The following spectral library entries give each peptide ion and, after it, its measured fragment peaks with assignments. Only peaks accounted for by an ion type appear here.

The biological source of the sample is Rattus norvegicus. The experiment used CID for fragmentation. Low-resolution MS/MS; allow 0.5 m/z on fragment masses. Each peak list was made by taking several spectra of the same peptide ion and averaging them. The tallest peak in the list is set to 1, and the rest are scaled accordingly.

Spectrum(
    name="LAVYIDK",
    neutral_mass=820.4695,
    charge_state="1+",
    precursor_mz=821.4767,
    mzs=[262.20, 284.10, 375.20, 376.20, 419.20, 447.10, 448.20, 532.30, 538.30, 539.30, 560.30, 561.30, 637.40, 638.40, 657.30, 675.30, 676.40, 708.40, 803.50],
    intensities=[0.17, 0.15, 0.50, 0.15, 0.54, 0.77, 0.14, 0.37, 1.00, 0.22, 0.42, 0.10, 0.62, 0.16, 0.09, 0.42, 0.12, 0.09, 0.38],
    ion=["y2", "b3", "y3", "y3+i", "a4", "b4", "b4+i", "a5", "y4", "y4+i", "b5", "b5+i", "y5", "y5+i", "b6-18", "b6", "b6+i", "y6", "precursor-18"]
)
Est. probability: 99%

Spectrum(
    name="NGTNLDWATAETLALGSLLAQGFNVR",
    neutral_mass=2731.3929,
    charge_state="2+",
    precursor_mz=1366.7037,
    mzs=[592.40, 720.40, 721.40, 791.40, 792.50, 904.50, 905.60, 1017.60, 1018.60, 1026.50, 1104.60, 1105.60, 1143.70, 1156.30, 1161.60, 1162.60, 1173.40, 1274.60, 1345.60, 1346.70, 1440.60, 1458.60, 1459.70, 1553.60, 1554.60, 1555.60, 1559.80, 1560.80, 1571.50, 1572.60, 1611.60, 1628.70, 1688.80, 1689.90, 1759.90, 1760.90, 1810.70, 1811.70, 1860.90, 1861.90, 1923.80, 1932.00, 1933.00, 1941.70, 1942.80, 1995.00],
    intensities=[0.24, 0.23, 0.06, 0.44, 0.14, 0.35, 0.11, 0.16, 0.06, 0.06, 0.24, 0.11, 0.06, 0.06, 1.00, 0.45, 0.06, 0.50, 0.55, 0.28, 0.13, 0.24, 0.16, 0.15, 0.18, 0.09, 0.20, 0.14, 0.19, 0.12, 0.06, 0.06, 0.20, 0.14, 0.12, 0.10, 0.11, 0.09, 0.14, 0.17, 0.09, 0.11, 0.10, 0.12, 0.11, 0.07],
    ion=["y5", "y6", "y6+i", "y7", "y7+i", "y8", "y8+i", "y9", "y9+i", "b10-18", "y10", "y10+i", "y11-18", "b11-17", "y11", "y11+i", "b11", "y12 or b12", "y13", "y13+i", "b14-18", "b14", "b14+i", "b15-18", "b15-17", "b15-17+i", "y15", "y15+i", "b15", "b15+i", "b16-17", "b16", "y16", "y16+i", "y17", "y17+i", "b18-18", "b18-18+i", "y18", "y18+i", "b19-18", "y19", "y19+i", "b19", "b19+i", "b20-18"]
)
Est. probability: 99%

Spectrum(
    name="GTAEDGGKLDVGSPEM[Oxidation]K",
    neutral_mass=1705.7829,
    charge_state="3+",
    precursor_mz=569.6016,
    mzs=[513.50, 520.40, 522.30, 550.90, 560.50, 589.00, 594.50, 607.40, 617.60, 664.30, 675.10, 739.70, 763.50, 775.10, 780.90, 829.50, 944.50],
    intensities=[0.45, 0.43, 0.54, 0.36, 0.36, 0.17, 0.21, 0.26, 0.35, 1.00, 0.79, 0.57, 0.14, 0.90, 0.13, 0.11, 0.20],
    ion=["b11-18^2", "y4", "b11^2", "b12^2 or y16^3", "y10^2", "y11^2", "b13^2", "y5", "y12^2", "y6", "y13^2", "y14^2", "y7", "y15^2", "b16^2", "b9", "b10"]
)
Est. probability: 99%